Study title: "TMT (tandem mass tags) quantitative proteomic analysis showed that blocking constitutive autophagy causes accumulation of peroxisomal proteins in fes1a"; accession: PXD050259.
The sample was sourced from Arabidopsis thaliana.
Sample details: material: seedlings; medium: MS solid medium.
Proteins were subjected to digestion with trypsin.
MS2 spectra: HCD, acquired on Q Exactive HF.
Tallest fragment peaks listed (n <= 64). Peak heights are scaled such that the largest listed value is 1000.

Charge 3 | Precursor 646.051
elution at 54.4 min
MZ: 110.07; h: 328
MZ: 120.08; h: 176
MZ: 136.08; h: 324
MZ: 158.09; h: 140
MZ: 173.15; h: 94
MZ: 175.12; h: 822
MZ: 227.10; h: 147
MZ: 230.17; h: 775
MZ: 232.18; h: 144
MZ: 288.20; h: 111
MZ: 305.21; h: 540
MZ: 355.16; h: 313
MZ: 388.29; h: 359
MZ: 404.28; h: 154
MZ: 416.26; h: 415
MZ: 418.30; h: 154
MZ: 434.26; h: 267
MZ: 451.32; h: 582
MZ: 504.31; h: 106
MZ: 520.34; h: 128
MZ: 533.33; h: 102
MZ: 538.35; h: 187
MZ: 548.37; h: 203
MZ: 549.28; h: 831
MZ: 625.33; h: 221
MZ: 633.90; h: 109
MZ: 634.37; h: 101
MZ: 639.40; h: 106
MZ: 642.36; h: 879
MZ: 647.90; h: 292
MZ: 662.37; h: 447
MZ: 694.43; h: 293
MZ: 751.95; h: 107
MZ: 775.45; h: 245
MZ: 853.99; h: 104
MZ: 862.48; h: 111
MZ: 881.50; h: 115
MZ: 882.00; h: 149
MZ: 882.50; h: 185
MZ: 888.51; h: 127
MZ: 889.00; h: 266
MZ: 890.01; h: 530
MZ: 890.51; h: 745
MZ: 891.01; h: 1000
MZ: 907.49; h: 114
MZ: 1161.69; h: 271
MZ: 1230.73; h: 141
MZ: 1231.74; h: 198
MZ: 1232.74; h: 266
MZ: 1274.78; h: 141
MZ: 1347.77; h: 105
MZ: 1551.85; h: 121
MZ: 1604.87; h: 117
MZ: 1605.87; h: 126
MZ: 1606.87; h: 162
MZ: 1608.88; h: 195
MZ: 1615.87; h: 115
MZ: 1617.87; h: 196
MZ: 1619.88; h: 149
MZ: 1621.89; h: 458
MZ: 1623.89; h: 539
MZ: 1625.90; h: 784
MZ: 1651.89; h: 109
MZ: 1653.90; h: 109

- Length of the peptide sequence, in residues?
  A total of 11 residues.

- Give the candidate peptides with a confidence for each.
  [TMTpro]-EDLLSK[TMTpro]PEQIR (confidence 99%)

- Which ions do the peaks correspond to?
  y(1) 175.12, y(2) 288.20, y(3) 416.26, y(5) 642.36, y(7) 1161.69, y(8) 1274.78, y(9)(2+) 694.43, y(10)(2+) 751.95, b(1) 434.26, b(2) 549.28, b(3) 662.37, b(4) 775.45, b(5) 862.48, b(6)(2+) 647.90, y(1)-17 158.09, y(5)-17 625.33, a(3) 634.37, internal PEQ 355.16, cleaved tag 305.21

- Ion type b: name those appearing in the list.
  b1, b2, b3, b4, b5 and b6.

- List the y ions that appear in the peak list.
  y1, y2, y3, y5, y7, y8, y9 and y10.

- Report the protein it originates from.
  Polyprotein of EF-Ts, chloroplastic (PETs, Q9SZD6), residues 646 to 656; the same sequence is also encoded elsewhere (other genes: 1).